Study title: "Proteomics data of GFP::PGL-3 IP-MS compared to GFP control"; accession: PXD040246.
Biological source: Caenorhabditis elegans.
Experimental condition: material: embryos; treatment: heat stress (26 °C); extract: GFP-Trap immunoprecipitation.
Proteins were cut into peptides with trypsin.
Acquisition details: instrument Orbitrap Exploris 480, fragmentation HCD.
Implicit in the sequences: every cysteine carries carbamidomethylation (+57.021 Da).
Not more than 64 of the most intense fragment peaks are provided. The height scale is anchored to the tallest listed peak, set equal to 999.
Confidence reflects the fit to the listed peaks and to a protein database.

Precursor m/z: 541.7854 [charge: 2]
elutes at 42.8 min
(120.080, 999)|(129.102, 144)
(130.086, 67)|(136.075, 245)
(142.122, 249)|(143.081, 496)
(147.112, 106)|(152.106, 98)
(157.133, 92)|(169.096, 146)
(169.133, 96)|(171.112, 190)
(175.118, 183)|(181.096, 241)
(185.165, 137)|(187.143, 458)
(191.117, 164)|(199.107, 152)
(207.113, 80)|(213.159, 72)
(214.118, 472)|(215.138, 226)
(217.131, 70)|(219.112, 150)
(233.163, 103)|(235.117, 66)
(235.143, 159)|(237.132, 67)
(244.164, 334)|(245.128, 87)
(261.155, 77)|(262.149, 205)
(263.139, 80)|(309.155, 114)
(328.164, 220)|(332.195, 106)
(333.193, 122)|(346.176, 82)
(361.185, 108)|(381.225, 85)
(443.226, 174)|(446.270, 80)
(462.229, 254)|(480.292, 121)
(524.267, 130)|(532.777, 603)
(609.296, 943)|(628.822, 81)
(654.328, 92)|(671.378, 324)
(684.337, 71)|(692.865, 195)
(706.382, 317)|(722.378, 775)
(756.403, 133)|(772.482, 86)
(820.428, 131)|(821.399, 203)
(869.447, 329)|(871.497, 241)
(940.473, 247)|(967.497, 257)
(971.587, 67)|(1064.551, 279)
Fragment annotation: 120.080 [Imm-F] | 609.296 [y5] | 722.378 [y6] | 532.777 [parent-H2O²⁺] | 143.081 [b2] | 214.118 [b3] | 869.447 [y7] | 462.229 [y4] | 262.149 [y2] | 175.118 [y1] | 191.117 [internal AF-CO] | 219.112 [internal AF] | 333.193 [a4] | 361.185 [b4] | 332.195 [internal AFL]
Best match: AAAFLFAESR
Confidence in the match: very high
PTMs: none
Elemental formula: C50H75N13O14
Theoretical neutral mass: 1081.5556 Da
Explained intensity: 44%
Bond coverage: 7 of 9
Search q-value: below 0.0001
From protein: Kinesin like protein-15 (klp-15, Q9NL41)
Residues the ladder does not order: A7-E8